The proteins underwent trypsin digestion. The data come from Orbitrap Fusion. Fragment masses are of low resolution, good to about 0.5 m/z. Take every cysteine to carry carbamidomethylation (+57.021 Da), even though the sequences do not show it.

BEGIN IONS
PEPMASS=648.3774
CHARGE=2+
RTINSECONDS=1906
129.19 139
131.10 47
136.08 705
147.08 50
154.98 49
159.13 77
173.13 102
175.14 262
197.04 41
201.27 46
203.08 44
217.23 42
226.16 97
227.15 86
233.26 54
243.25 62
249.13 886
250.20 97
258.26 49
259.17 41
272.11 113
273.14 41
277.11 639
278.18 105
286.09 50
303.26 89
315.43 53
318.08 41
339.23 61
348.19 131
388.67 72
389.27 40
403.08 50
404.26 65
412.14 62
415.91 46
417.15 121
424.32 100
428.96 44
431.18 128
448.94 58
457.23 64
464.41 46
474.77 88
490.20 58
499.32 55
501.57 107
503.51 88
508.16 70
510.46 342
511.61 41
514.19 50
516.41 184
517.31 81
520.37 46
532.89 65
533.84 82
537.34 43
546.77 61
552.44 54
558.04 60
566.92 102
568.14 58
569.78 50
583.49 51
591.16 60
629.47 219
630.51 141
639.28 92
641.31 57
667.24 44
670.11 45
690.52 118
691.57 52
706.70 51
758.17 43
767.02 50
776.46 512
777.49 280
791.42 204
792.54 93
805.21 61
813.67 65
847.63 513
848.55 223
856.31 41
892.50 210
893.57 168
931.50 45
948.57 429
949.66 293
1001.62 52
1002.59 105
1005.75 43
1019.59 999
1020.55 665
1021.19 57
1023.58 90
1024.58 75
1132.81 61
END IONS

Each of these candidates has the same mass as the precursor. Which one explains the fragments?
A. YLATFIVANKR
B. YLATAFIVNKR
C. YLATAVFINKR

Best fit: B
Matches (b and y ions) = 14 for A, 21 for B and 18 for C.

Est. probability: 99%
Ions assigned: 1019.59 = y9, 249.13 = a2, 1020.55 = y9 isotope, 277.11 = b2, 847.63 = y7, 776.46 = y6, 948.57 = y8, 510.46 = y9++, 949.66 = y8 isotope, 777.49 = y6 isotope, 175.14 = y1, 848.55 = y7 isotope, 629.47 = y5, 516.41 = y4, 348.19 = b3, 431.18 = b4-H2O, 417.15 = y3, 1002.59 = y9-NH3, 566.92 = y10++, 424.32 = y7++, 639.28 = precursor-H2O++, 303.26 = y2, 474.77 = y8++, 517.31 = y4 isotope, 499.32 = y4-NH3, 1001.62 = y9-H2O, 520.37 = b5, 931.50 = y8-NH3